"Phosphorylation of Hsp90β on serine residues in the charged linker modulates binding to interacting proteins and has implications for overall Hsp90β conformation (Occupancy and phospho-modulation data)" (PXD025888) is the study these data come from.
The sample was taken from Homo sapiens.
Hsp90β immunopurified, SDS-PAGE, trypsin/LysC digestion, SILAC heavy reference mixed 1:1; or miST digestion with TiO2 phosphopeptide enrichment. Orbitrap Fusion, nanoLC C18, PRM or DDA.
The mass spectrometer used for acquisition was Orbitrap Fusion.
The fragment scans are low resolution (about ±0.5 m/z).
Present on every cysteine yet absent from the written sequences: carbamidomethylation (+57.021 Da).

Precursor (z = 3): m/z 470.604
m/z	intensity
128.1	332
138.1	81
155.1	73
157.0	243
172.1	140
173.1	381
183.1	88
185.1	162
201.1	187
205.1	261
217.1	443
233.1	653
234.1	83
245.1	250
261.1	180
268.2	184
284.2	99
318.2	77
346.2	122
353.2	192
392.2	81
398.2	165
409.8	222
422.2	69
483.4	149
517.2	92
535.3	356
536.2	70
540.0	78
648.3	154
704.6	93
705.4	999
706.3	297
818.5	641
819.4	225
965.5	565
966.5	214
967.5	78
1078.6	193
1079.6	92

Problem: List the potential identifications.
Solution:
#1 VTMLFLGLHNVR(+10) (0.99)

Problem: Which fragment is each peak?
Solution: y1 185.1, y2 284.2, y3 398.2, y4 535.3, y4++ 268.2, y5 648.3, y7 818.5, y7++ 409.8, y8 965.5, y8++ 483.4, y9 1078.6, y9++ 540.0, b2 201.1, y4-H2O 517.2, b2-H2O 183.1, a2 173.1, y6++ or b6++ 353.2, y6 or b6 705.4, y4 isotope 536.2, y7 isotope 819.4, y8 isotope 966.5, y9 isotope 1079.6

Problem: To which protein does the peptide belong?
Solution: Aspartate--tRNA ligase, cytoplasmic (DARS1, P14868), residues 476 to 487.

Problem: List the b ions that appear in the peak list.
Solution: b2.

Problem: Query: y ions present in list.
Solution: y1, y2, y3, y4, y5, y7, y8 and y9.